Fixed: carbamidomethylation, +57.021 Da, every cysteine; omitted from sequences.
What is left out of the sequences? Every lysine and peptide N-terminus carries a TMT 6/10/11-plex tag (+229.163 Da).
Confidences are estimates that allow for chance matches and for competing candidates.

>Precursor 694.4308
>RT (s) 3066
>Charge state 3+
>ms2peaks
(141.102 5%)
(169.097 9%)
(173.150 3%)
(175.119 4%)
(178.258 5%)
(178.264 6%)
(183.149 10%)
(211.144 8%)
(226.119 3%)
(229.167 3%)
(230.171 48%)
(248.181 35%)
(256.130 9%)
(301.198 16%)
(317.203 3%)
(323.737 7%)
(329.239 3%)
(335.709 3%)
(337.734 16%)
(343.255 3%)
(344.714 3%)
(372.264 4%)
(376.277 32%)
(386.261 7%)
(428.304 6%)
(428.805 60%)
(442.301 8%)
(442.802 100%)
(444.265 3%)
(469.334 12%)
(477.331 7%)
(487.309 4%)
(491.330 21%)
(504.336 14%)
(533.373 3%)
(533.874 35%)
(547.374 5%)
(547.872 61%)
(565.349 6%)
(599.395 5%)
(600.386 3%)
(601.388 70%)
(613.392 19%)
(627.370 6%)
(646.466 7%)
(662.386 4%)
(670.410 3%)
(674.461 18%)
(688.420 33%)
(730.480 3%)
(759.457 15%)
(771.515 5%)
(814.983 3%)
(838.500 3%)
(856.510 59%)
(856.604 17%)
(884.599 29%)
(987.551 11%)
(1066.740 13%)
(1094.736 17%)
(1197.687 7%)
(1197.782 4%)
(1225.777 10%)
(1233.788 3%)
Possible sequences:
1) SKPIPIMPASPQK: 0.99
Modifications: only the fixed ones
Calculated monoisotopic mass: 2080.2687 Da
Bonds covered: 12 of 12
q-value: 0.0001
Measured neutral mass: 2080.271 Da
Residues whose order the peaks leave open: none
Interpreted peaks: 376.277: y1 +K, 504.336: y2 +Q, 601.388: y3 +P, 301.198: y3++, 688.420: y4 +S, 344.714: y4++, 759.457: y5 +A, 856.510: y6 +P, 987.551: y7 +M, 1197.687: y9 +PI, 317.203: b1 +S, 674.461: b2 +K, 337.734: b2++, 771.515: b3 +P, 386.261: b3++, 884.599: b4 +I, 442.802: b4++, 491.330: b5++ +P, 1094.736: b6 +I, 547.872: b6++, 1225.777: b7 +M, 613.392: b7++, 487.309: y2-NH3, 670.410: y4-H2O, 335.709: y4-H2O++, 838.500: y6-H2O, 646.466: a2, 856.604: a4, 1066.740: a6, 1197.782: a7, 141.102: int PA-CO, 169.097: int PA, 183.149: int PI-CO, 211.144: int PI, 226.119: int PQ, 256.130: int PAS, 230.171: tag ion

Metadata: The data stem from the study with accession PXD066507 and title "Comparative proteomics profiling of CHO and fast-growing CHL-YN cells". Taxon: Cricetulus griseus. Sample conditions: tmt channels: CHO-K1-IgG cells, CHL-YN-IgG cells, lung tissue (triplicates); fraction: 24. For digestion, trypsin was used. Acquisition details: instrument Orbitrap Fusion Lumos, fragmentation HCD.